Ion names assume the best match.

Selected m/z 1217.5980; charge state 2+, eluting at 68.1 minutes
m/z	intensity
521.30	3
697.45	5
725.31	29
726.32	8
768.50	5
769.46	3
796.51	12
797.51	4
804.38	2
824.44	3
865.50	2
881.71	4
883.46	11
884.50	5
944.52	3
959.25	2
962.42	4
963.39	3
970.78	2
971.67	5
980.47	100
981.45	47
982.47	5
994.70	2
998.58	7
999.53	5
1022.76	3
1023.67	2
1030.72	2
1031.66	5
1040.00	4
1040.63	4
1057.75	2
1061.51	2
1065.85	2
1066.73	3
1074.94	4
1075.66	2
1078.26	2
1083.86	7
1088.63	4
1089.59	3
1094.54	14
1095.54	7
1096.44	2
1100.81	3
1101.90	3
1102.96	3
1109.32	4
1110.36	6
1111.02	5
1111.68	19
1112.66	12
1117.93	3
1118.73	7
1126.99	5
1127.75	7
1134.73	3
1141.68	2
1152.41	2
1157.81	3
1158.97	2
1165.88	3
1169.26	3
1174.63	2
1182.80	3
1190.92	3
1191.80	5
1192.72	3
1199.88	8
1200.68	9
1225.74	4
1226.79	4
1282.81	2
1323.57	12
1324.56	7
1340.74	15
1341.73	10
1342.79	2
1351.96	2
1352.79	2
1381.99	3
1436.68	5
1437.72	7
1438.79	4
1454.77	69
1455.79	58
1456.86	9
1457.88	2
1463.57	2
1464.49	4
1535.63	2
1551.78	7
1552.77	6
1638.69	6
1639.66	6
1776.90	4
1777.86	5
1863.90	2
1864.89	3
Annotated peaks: 697.45 [b(6)+], 768.50 [a(7)+], 796.51 [b(7)+], 797.51 [b(7)+ isotope], 865.50 [b(8)-H2O+], 883.46 [y(8)+ or b(8)+], 962.42 [y(9)-H2O+], 980.47 [y(9)+], 981.45 [y(9)+ isotope], 998.58 [b(9)+], 999.53 [b(9)+ isotope], 1094.54 [y(10)+], 1095.54 [y(10)+ isotope], 1111.68 [b(10)+], 1112.66 [b(10)+ isotope], 1225.74 [b(11)+], 1226.79 [b(11)+ isotope], 1323.57 [y(12)+], 1324.56 [y(12)+ isotope], 1340.74 [b(12)+], 1341.73 [b(12)+ isotope], 1437.72 [b(13)-NH3+], 1438.79 [b(13)-NH3+ isotope], 1454.77 [b(13)+], 1455.79 [b(13)+ isotope], 1638.69 [y(15)+], 1639.66 [y(15)+ isotope], 1776.90 [b(16)+], 1777.86 [b(16)+ isotope], 1863.90 [b(17)+], 1864.89 [b(17)+ isotope]
Candidates:
1. TIVRVQVSDINDNPPQSSQSSY [99%]
Elemental formula: C102H164N30O39
Calculated monoisotopic mass: 2433.1772 Da
Share of listed intensity explained: 63%
Bond coverage: 9 of 21
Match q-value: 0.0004
Protein: Protocadherin gamma-C3 (PCDHGC3, Q9UN70)
Residues: 441-462
Observed mass: 2433.181 Da
Residues the ladder does not order: T1-Q6, S8-D9, P14-Q16, S18-Y22

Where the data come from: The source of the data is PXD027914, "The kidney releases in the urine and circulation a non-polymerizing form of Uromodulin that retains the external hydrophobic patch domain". The sample analysed here came from Homo sapiens. Recorded for this sample: method: Orbitrap Fusion Lumos, chymotrypsin digest, CID. The digesting enzyme was chymotrypsin. Fragmentation method: CID. The fragment scans are low resolution (about ±0.5 m/z).